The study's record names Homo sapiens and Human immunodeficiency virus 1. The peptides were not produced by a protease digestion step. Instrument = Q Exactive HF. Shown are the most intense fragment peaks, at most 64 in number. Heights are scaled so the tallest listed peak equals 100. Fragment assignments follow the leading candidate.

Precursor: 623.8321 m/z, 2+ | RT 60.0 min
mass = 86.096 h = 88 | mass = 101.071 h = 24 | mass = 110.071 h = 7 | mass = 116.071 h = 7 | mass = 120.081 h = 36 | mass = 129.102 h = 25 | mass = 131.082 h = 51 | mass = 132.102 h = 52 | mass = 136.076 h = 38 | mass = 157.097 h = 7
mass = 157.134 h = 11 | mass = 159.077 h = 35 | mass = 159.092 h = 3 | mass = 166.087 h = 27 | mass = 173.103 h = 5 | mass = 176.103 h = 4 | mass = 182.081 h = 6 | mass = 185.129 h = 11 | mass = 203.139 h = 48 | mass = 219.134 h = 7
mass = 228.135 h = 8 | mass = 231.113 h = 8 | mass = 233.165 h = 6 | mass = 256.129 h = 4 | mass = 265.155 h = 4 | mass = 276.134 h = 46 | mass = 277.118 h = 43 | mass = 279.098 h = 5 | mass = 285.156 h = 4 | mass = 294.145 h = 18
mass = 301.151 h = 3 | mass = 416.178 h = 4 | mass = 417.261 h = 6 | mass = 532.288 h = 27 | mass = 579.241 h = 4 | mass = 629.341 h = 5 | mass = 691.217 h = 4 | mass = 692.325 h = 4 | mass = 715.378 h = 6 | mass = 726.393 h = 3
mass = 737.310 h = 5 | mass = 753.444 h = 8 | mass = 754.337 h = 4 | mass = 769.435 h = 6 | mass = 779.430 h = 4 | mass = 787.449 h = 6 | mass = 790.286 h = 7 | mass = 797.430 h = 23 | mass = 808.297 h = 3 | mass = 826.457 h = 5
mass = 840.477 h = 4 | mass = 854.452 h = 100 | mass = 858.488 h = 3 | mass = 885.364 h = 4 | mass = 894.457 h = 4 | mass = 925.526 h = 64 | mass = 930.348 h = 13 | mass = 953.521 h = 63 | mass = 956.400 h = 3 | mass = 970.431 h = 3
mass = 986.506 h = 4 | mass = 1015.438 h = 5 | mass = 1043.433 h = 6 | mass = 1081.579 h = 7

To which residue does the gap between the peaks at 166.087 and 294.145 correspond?
The separation is 128.058, consistent with glutamine (Q) at residue mass 128.059.

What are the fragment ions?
{"imm. L/I": 86.10, "imm. Q": 101.07, "imm. F": 120.08, "int(GV-CO)": 129.10, "int(GV)": 157.10, "y1": 166.09, "int(VQ)": 228.14, "a2": 233.17, "y2-H2O": 276.13, "y2-NH3": 277.12, "int(GVQ)": 285.16, "y2": 294.15, "b3": 417.26, "b4": 532.29, "b5": 629.34, "y7": 715.38, "b6": 726.39, "a7": 769.44, "b7": 797.43, "a8": 826.46, "b8": 854.45, "a9": 925.53, "b9": 953.52, "y9": 986.51, "b10": 1081.58}

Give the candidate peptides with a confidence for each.
- FLRDPPAGVQF	very high, 99%

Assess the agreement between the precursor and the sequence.
Theoretical m/z 623.8326; mass error -0.8 ppm.

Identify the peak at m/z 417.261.
The signal at m/z 417.261 is annotated b3: the first 3 residues (FLR), charge 1+.